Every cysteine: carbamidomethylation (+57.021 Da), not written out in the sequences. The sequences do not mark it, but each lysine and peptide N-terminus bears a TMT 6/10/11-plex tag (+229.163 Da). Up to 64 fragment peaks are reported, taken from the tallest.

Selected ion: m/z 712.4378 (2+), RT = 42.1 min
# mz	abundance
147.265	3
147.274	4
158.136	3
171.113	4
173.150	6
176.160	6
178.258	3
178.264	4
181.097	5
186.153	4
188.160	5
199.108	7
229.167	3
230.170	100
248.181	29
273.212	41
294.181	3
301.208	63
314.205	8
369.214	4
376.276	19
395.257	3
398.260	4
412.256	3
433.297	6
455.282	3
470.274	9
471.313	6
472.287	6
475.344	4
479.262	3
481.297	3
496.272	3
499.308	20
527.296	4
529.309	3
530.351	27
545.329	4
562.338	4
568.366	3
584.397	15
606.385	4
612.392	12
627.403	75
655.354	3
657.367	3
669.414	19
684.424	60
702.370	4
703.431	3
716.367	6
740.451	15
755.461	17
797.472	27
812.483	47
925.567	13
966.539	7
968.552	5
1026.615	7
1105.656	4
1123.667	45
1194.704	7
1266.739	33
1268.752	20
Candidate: APTIGAGPPGK, confident
Molecular formula: C59[13C]8H112N14[15N]2O17; Cleavages seen: 10 of 10; Precursor neutral mass: 1422.861 Da; Residues the ladder does not order: none
Ions assigned:
- 171.113: internal IG
- 181.097: internal PT-H2O
- 199.108: internal PT
- 230.170: cleaved tag
- 273.212: a1
- 301.208: b1
- 369.214: internal PTIG
- 376.276: y1
- 398.260: b2
- 433.297: y2
- 471.313: a3
- 481.297: b3-H2O
- 499.308: b3
- 530.351: y3
- 562.338: y10²⁺
- 584.397: a4
- 612.392: b4
- 627.403: y4
- 669.414: b5
- 684.424: y5
- 703.431: precursor-H2O²⁺
- 740.451: b6
- 755.461: y6
- 797.472: b7
- 812.483: y7
- 925.567: y8
- 1026.615: y9
- 1105.656: y10-H2O
- 1123.667: y10

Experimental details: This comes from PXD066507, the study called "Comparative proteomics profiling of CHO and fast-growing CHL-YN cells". Organism of origin: Cricetulus griseus. Conditions of this sample: tmt channels: CHO-K1-IgG cells, CHL-YN-IgG cells, lung tissue (triplicates); fraction: 12. The digesting enzyme was trypsin. Fragmentation: HCD; instrument: Orbitrap Fusion Lumos.